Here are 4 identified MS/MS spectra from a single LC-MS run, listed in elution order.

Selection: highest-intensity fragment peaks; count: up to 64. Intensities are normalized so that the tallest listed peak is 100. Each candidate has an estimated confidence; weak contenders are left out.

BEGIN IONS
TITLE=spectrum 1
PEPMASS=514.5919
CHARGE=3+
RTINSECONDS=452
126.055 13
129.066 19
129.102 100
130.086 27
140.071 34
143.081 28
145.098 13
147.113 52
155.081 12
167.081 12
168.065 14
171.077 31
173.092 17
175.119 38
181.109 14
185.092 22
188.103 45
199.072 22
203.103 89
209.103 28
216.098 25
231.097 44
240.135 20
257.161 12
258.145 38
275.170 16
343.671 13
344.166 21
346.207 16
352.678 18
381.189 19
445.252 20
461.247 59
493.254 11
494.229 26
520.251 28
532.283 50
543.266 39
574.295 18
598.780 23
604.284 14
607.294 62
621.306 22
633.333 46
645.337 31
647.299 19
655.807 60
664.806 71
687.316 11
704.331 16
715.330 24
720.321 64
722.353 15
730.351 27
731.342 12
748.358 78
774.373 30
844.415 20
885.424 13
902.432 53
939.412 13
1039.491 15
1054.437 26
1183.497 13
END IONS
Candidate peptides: {"QVHAGQTADTATNAR picked at isotope +1": "fairly confident"}
Chemical formula: C61H101N23O24
Monoisotopic mass: 1539.7390 Da
Bond coverage: 8 of 14
Stretches of unproven order: Q1-G5, T12-A14
Fragment matches: y1 = 175.119, b7-H2O^2 = 352.678, y4 = 461.247, b5 = 493.254, y5 = 532.283, b6-NH3 = 604.284, b6 = 621.306, y6 = 633.333, b7 = 722.353, y7-H2O = 730.351, y7-NH3 = 731.342, y7 = 748.358, y9-H2O = 902.432

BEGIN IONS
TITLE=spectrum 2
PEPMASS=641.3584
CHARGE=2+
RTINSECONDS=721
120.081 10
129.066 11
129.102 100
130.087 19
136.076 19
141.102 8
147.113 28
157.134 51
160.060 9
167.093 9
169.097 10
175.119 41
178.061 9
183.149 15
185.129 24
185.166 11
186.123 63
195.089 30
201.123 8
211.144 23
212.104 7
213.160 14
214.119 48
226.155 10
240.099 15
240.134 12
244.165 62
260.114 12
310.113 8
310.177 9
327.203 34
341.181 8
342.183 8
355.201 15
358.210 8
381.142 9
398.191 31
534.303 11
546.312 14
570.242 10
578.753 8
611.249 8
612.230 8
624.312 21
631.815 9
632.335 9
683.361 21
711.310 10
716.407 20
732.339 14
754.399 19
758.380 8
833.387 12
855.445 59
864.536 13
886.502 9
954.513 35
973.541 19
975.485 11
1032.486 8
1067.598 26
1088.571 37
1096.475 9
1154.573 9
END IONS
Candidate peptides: {"NVLVTAHGNSLR picked at isotope +1": "confident"}
Chemical formula: C54H93N19O17
Monoisotopic mass: 1279.6997 Da
Bond coverage: 6 of 11
Stretches of unproven order: N1-V2, H7-L11
Fragment matches: y1 = 175.119, a2 = 186.123, b2 = 214.119, b3-NH3 = 310.177, b3 = 327.203, y6^2 = 342.183, y3-NH3 = 358.210, y10^2 = 534.303, y6 = 683.361, y7 = 754.399, y8 = 855.445, y9 = 954.513, y10 = 1067.598

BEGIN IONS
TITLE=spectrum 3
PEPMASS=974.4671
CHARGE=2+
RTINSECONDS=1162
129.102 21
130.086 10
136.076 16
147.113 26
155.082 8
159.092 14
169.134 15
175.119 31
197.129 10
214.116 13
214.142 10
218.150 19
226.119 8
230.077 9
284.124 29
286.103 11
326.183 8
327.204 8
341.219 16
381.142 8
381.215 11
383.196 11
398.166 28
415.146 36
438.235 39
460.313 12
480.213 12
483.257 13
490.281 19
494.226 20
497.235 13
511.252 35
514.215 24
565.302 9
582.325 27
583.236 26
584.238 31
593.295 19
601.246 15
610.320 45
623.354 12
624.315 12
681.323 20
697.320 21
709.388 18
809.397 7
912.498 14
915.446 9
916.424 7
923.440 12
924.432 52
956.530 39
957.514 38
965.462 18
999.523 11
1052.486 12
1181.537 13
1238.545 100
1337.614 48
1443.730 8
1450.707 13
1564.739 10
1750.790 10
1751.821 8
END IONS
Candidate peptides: {"VPGENLVGEENQGWGYAK picked at isotope +1": "confident"}
Chemical formula: C86H127N23O29
Monoisotopic mass: 1945.9170 Da
Bond coverage: 15 of 17
Stretches of unproven order: G3-E4, Q12-G13
Fragment matches: y1-H2O = 129.102, y1-NH3 = 130.086, imm Y = 136.076, y1 = 147.113, int PG = 155.082, imm W = 159.092, a2 = 169.134, b2 = 197.129, y2 = 218.150, int PGE = 284.124, int NLV = 327.204, y3 = 381.215, b4 = 383.196, int PGEN = 398.166, y4 = 438.235, b5-NH3 = 480.213, b5 = 497.235, int PGENL = 511.252, a6 = 582.325, b6-NH3 = 593.295, b6 = 610.320, y5 = 624.315, b7 = 709.388, y7 = 809.397, y8 = 923.440, y17^2 = 924.432, precursor-NH3^2 = 965.462, y9 = 1052.486, y10 = 1181.537, y11 = 1238.545, y12 = 1337.614, y13 = 1450.707, y14 = 1564.739, y16 = 1750.790

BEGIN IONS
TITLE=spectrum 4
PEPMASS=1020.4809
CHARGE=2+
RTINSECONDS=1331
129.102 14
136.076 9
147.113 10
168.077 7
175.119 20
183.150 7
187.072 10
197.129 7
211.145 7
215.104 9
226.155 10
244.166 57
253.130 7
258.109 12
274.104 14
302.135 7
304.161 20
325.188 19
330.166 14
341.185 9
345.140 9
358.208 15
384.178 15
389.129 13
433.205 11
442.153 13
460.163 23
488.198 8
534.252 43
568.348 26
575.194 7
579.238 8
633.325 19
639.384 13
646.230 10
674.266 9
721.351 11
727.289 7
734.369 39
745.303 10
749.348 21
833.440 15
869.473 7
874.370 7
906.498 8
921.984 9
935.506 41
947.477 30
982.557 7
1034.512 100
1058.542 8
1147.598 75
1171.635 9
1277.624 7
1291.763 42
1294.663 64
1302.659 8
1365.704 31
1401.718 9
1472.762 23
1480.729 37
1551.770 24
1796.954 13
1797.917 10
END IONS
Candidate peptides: {"VDSGEADAFLSNVTVTEER picked at isotope +1": "confident"}
Chemical formula: C85H135N23O35
Monoisotopic mass: 2037.9491 Da
Bond coverage: 16 of 18
Stretches of unproven order: V1-D2, G4-E5
Fragment matches: y1 = 175.119, int GE = 187.072, b2 = 215.104, int GEA = 258.109, int SGE = 274.104, b3 = 302.135, y2 = 304.161, int VTE = 330.166, int SGEA = 345.140, int DSGE = 389.129, y3 = 433.205, b5 = 488.198, y4 = 534.252, y5 = 633.325, b7 = 674.266, b8-H2O = 727.289, y6 = 734.369, b8 = 745.303, y7 = 833.440, b9-H2O = 874.370, y8 = 947.477, y9 = 1034.512, y10 = 1147.598, y11 = 1294.663, y12 = 1365.704, y13 = 1480.729, y14 = 1551.770

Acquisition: The proteins underwent trypsin digestion. Acquisition details: instrument Q Exactive HF, fragmentation HCD.